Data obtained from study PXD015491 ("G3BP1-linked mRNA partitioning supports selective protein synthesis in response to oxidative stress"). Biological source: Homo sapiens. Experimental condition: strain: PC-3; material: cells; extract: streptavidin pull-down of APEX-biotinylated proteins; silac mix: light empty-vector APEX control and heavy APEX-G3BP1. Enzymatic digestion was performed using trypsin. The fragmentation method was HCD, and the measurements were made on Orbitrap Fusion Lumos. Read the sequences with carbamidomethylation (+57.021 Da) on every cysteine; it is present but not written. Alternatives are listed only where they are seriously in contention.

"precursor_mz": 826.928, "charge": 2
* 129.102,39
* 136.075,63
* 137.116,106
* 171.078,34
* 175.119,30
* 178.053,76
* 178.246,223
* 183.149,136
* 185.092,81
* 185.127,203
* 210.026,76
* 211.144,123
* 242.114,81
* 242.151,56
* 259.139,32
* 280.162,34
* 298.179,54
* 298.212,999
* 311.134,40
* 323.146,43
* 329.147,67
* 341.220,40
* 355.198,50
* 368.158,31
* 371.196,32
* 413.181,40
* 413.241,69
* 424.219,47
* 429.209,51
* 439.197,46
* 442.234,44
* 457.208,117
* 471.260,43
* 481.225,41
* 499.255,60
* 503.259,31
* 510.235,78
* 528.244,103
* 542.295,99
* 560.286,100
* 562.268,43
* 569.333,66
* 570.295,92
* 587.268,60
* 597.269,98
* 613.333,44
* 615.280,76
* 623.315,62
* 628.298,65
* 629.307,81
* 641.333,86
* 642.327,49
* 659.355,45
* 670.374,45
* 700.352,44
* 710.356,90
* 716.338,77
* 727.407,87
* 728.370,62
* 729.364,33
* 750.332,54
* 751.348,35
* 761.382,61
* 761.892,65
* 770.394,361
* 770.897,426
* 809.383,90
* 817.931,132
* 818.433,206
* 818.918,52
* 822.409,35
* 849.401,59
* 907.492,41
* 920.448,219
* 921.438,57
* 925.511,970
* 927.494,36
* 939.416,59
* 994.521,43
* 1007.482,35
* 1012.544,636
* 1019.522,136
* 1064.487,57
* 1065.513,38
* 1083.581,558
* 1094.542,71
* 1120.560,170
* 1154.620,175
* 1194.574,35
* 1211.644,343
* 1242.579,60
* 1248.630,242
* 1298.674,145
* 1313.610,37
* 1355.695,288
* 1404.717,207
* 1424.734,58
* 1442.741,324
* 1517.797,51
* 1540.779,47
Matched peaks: {"185.127": "y1", "298.212": "y2", "413.241": "y3", "670.374": "y6", "727.407": "y7", "925.511": "y9", "1012.544": "y10", "1083.581": "y11", "542.295": "y11++", "1154.620": "y12", "1211.644": "y13", "1298.674": "y14", "1355.695": "y15", "1442.741": "y16", "770.394": "y17++", "211.144": "b2", "298.179": "b3", "355.198": "b4", "442.234": "b5", "499.255": "b6", "570.295": "b7", "641.333": "b8", "728.370": "b9", "907.492": "y9-H2O", "994.521": "y10-H2O", "1424.734": "y16-H2O", "761.382": "y17-H2O++", "761.892": "y17-NH3++", "424.219": "b5-H2O", "623.315": "b8-H2O", "710.356": "b9-H2O", "183.149": "a2", "471.260": "a6", "613.333": "a8", "817.931": "p-H2O++", "818.433": "p-NH3++", "329.147": "int(PSGS)", "457.208": "int(PSGSGA)", "770.897": "y17++ isotope"}
First choice: LPSGSGAASPTGSAVDIR[Label:13C(6)15N(4)] (prob. 0.99)
Mods: a heavy SILAC label on R18
Calculated monoisotopic mass: 1651.8405 Da
Cleavages seen: 14 of 17
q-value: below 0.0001
Source protein: Neuroblast differentiation-associated protein AHNAK (AHNAK, Q09666)
Location: 208-225
Organism: Homo sapiens
Stretches of unproven order: P10-T11, S13-V15